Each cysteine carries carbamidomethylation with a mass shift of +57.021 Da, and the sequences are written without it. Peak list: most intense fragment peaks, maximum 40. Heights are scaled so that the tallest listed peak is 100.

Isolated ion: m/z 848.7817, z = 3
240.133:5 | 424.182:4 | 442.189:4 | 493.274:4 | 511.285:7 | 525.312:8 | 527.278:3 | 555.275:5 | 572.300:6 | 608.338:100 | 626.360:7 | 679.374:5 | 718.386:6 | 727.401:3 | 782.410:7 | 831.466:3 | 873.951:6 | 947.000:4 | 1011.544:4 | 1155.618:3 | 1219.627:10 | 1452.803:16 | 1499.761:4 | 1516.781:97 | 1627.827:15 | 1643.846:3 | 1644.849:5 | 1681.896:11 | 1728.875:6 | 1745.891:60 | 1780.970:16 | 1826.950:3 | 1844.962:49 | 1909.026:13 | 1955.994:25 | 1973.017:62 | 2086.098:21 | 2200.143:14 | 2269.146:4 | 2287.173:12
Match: GSLSNLQVTQPTVGM(ox)NFKTPRGPV
Match confidence: 0.90
PTMs: oxidation on M15
Molecular formula: C110H182N32O35S
Precursor mass error: +2.6 ppm
Explained intensity: 72%
Backbone bonds with an ion: 11 of 23
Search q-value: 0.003
Neutral mass: 2543.323 Da
Annotation: y5 at 525.312 | y6 at 626.360 | y11 at 1219.627 | y14 at 1516.781 | y15 at 1644.849 | y16 at 1745.891 | y17 at 1844.962 | y18 at 1973.017 | y19 at 2086.098 | y20 at 2200.143 | y21 at 2287.173 | b6 at 572.300 | y11-CH4SO at 1155.618 | y14-NH3 at 1499.761 | y15-NH3 at 1627.827 | y16-CH4SO at 1681.896 | y16-NH3 at 1728.875 | y17-CH4SO at 1780.970 | y17-H2O at 1826.950 | y18-CH4SO at 1909.026 | y18-NH3 at 1955.994 | y21-H2O at 2269.146 | b3-H2O at 240.133 | b5-NH3 at 442.189 | b6-NH3 at 555.275
Looks chimeric with: LGAPPGPQL, 1+, precursor 849.48. Ions: b6 at 493.274 | y5 at 511.285 | y6 at 608.338 | y7 at 679.374 | b8 at 718.386

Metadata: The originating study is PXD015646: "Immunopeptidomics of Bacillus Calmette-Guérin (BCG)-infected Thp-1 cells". Sample details: organism: Homo sapiens infected with Mycobacterium bovis BCG; strain: THP-1; material: macrophage-like cells (PMA-differentiated); treatment: infection with BCG-GFP; extract: HLA class I-bound peptides (W6/32 immunoprecipitation); fraction: pooled odd HPLC fractions. The peptides were analyzed without enzymatic digestion. Instrument: Orbitrap Fusion Lumos.